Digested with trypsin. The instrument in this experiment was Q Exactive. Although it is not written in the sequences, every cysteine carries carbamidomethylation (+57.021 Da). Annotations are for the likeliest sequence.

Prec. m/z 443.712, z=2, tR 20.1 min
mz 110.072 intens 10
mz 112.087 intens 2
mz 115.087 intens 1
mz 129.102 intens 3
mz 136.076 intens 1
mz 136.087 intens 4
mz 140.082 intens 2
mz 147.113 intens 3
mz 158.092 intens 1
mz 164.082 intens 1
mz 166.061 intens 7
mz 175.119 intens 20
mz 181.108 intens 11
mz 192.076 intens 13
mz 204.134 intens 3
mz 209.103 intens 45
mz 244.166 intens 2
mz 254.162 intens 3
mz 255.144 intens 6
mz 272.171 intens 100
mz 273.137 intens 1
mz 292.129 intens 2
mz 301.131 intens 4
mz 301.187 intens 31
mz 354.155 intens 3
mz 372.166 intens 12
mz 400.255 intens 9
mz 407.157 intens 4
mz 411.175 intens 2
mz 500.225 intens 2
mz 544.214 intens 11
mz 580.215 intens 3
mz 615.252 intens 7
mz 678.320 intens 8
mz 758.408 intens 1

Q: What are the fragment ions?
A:
m/z 110.072: Imm-H
m/z 112.087: Imm-R-NH3
m/z 136.076: Imm-Y
m/z 158.092: y1-NH3
m/z 175.119: y1
m/z 181.108: a2
m/z 209.103: b2
m/z 254.162: y2-H2O
m/z 255.144: y2-NH3
m/z 272.171: y2
m/z 273.137: HY-CO internal
m/z 292.129: YQ internal
m/z 301.131: HY internal
m/z 354.155: b3-H2O
m/z 372.166: b3
m/z 407.157: YQD internal
m/z 500.225: b4
m/z 544.214: HYQD internal
m/z 615.252: b5
m/z 678.320: y5

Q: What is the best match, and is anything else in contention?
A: AHYQDPR
Certainty: confident, 99%
Competing matches: none